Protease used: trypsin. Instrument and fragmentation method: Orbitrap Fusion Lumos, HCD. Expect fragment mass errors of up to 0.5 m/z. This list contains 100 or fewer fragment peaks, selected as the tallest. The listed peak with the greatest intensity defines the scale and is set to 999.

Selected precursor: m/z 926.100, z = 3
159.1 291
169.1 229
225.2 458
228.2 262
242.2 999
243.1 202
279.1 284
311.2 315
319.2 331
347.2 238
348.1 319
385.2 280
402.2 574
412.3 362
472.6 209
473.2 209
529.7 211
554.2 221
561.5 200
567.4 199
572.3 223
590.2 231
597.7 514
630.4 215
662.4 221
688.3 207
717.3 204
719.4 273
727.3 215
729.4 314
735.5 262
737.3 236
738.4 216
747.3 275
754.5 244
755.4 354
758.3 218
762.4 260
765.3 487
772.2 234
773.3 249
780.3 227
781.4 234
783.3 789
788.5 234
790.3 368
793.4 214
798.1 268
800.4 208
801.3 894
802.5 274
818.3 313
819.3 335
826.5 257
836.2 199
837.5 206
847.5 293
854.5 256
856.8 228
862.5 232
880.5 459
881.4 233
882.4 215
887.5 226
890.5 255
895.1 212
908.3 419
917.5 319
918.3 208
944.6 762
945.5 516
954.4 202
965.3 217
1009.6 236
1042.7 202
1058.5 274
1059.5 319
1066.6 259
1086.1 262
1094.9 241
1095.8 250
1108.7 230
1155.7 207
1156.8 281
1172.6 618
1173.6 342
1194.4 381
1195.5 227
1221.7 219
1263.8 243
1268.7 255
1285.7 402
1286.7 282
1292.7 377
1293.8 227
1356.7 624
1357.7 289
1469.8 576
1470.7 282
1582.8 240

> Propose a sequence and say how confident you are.
LQC[+57.0215]WGNASNYLLALNNPC[+57.0215]M[+15.9949]QHQK, confident

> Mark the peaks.
412.3 [y3], 847.5 [y6], 944.6 [y7], 1058.5 [y8], 1172.6 [y9], 1285.7 [y10], 1356.7 [y11], 1469.8 [y12], 735.5 [y12 2+], 1582.8 [y13], 1009.6 [y17 2+], 1066.6 [y18 2+], 242.2 [b2], 402.2 [b3], 1194.4 [b10], 225.2 [b2-NH3], 385.2 [b3-NH3], 159.1 [imm. W], 945.5 [y7 isotope], 1173.6 [y9 isotope], 1195.5 [b10 isotope], 1286.7 [y10 isotope], 1357.7 [y11 isotope], 1470.7 [y12 isotope]